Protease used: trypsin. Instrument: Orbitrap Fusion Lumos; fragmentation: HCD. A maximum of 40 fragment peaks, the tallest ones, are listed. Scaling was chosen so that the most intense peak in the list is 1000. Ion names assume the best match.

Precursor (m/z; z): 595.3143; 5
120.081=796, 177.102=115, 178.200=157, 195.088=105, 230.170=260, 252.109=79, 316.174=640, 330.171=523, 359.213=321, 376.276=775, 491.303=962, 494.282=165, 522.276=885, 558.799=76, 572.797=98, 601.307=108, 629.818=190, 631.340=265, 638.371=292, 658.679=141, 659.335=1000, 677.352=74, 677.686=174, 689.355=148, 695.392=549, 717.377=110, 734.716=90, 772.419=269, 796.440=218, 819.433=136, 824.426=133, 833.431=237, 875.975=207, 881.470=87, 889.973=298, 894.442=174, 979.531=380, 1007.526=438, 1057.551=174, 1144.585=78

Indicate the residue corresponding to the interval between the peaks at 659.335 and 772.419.
Subtraction gives 113.084, which matches the residue mass of leucine or isoleucine (L/I) (113.084).

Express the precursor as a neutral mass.
Subtract 1.00728 from the m/z and multiply the result by 5: 2971.535 Da.

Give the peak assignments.
Imm-F 120.08
internal-HG 195.09
intact tag 230.17
internal-HGG 252.11
b3++ 330.17
b1 359.21
y1 376.28
y2 491.30
a2 494.28
b2 522.28
a3 631.34
y3 638.37
b3 659.34
b16+++ 677.35
b16+++ M+1 677.69
y11-NH3++ 689.36
y4 695.39
b4 772.42
y5 796.44
b12-H2O++ 824.43
b12++ 833.43
b13++ 889.97
y8 1057.55

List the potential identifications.
- [TMT6plex]-EYHLPVNREPNSLHGGFTGFDK[TMT6plex]: firm, 99%